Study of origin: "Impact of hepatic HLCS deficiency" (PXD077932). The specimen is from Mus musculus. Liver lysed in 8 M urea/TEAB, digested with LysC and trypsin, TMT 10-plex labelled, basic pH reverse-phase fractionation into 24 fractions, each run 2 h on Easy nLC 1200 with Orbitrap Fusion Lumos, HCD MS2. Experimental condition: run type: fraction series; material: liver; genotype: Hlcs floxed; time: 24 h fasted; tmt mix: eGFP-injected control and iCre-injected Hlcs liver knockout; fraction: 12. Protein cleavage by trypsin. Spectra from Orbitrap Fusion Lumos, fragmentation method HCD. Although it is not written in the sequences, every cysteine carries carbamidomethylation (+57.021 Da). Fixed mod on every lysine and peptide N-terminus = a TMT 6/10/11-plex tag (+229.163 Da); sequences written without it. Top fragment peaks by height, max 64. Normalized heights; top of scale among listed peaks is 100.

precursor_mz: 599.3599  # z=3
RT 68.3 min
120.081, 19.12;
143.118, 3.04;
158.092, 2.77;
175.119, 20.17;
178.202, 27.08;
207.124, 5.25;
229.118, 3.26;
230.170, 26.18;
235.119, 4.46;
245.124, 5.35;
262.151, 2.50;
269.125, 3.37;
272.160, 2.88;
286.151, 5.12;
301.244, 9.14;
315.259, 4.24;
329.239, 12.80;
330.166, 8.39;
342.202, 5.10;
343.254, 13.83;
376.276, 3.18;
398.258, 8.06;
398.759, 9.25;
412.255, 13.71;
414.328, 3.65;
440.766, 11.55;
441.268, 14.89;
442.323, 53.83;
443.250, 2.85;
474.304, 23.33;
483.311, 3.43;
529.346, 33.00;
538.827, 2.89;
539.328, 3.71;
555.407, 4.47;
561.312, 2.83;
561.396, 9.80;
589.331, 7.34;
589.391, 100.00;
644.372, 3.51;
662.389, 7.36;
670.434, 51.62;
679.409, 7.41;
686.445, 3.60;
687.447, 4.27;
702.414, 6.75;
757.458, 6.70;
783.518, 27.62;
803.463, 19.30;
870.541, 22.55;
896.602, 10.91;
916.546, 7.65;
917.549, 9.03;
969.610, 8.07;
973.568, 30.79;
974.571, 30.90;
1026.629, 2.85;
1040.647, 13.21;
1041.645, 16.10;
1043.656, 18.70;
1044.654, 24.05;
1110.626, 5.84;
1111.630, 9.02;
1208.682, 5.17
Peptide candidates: {"IVFPHGITLDLVSR": "99%"}
Formula: C81[13C]4H139N20[15N]O21; Precursor error: +1.1 ppm; Explained intensity: 56%; Backbone bonds with an ion: 12 of 13; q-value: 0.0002; Protein: Prolow-density lipoprotein receptor-related protein 1 (Lrp1, Q91ZX7); Protein's organism: Mus musculus; Order not fixed by the main ion series: L11-V12
Peak identities: y1 (175.119), y2 (262.151), y4 (474.304), y5 (589.331), y6 (702.414), y7 (803.463), y8 (916.546), y9 (973.568), y10 (1110.626), b1 (343.254), b2 (442.323), b3 (589.391), b4 (686.445), b5 2+ (412.255), b6 2+ (440.766), y1-NH3 (158.092), y2-NH3 (245.124), b8-H2O 2+ (538.827), a1 (315.259), a2 (414.328), a3 (561.396), PH-CO internal (207.124), LD internal (229.118), PH internal (235.119), GIT internal (272.160), TLD internal (330.166), LDL internal (342.202), LDLV internal (441.268), ITLD internal (443.250), F immonium (120.081), tag ion (230.170), b8-H2O 2+ iso1 (539.328), y9 iso1 (974.571)